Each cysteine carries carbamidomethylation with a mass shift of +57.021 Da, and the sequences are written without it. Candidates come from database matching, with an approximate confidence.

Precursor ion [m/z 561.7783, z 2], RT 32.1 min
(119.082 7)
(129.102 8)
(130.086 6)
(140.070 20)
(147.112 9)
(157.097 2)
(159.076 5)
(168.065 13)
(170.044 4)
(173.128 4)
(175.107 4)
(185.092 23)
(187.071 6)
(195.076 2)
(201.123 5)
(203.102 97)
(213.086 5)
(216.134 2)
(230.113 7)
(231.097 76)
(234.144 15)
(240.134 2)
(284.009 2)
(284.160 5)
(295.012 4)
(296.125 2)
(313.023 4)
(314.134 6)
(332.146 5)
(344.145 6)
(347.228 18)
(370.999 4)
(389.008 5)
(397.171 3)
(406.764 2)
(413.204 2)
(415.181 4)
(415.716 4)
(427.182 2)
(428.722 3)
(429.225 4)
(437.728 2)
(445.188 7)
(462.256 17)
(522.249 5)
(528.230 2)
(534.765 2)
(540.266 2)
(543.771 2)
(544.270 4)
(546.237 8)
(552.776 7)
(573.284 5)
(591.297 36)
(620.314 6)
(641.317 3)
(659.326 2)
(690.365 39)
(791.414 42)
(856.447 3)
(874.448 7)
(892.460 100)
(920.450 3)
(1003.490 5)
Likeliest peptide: TQ[+0.9840]TTVEDLSK [99%]
PTMs: deamidation on Q2 | Precursor mass error: -2.8 ppm | Matched intensity: 73% | Cleavages seen: 8 of 9 | Observed mass: 1121.542 Da | Order not shown by the fragments: T1-Q2
Fragment assignments: 147.112 -> y(1); 234.144 -> y(2); 347.228 -> y(3); 462.256 -> y(4); 591.297 -> y(5); 690.365 -> y(6); 791.414 -> y(7); 892.460 -> y(8); 231.097 -> b(2); 332.146 -> b(3); 129.102 -> y(1)-H2O; 130.086 -> y(1)-NH3; 216.134 -> y(2)-H2O; 573.284 -> y(5)-H2O; 874.448 -> y(8)-H2O; 437.728 -> y(8)-H2O++; 1003.490 -> y(9)-H2O; 213.086 -> b(2)-H2O; 314.134 -> b(3)-H2O; 415.181 -> b(4)-H2O; 203.102 -> a(2); 552.776 -> precursor-H2O++; 173.128 -> internal TV-CO; 201.123 -> internal TV; 344.145 -> internal VED

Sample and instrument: Sample from Homo sapiens. Protease used: trypsin. Method used for fragmentation: HCD.